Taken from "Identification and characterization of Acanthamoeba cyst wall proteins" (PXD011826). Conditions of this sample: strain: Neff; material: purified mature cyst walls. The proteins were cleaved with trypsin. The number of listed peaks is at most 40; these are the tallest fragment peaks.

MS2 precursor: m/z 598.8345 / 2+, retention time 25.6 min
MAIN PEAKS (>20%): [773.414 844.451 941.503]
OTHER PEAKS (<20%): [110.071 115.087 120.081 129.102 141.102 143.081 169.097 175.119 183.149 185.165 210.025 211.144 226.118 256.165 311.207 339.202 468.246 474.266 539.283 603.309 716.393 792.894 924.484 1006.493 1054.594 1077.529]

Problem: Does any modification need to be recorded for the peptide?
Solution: No, none.

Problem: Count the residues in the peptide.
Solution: Residues: 12.

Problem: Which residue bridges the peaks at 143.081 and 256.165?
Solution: The step is 113.084; leucine or isoleucine (L/I) has residue mass 113.084 and matches it.

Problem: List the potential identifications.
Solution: AALPAGLEAVER (99%)

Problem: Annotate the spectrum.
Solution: a2 = 115.087, PA-28 internal = 141.102, b2 = 143.081, PA internal = 169.097, y1 = 175.119, LP-28 internal = 183.149, LP internal = 211.144, PAG internal = 226.118, b3 = 256.165, LPAG internal = 339.202, PAGLE internal = 468.246, y4 = 474.266, PAGLEA internal = 539.283, y5 = 603.309, y6 = 716.393, y7 = 773.414, y8 = 844.451, y9-17 = 924.484, y9 = 941.503, y10 = 1054.594

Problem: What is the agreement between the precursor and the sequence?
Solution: Error in ppm: -1.4 (calculated m/z 598.8353).

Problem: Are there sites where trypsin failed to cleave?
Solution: None.

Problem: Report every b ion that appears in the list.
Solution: b2 and b3.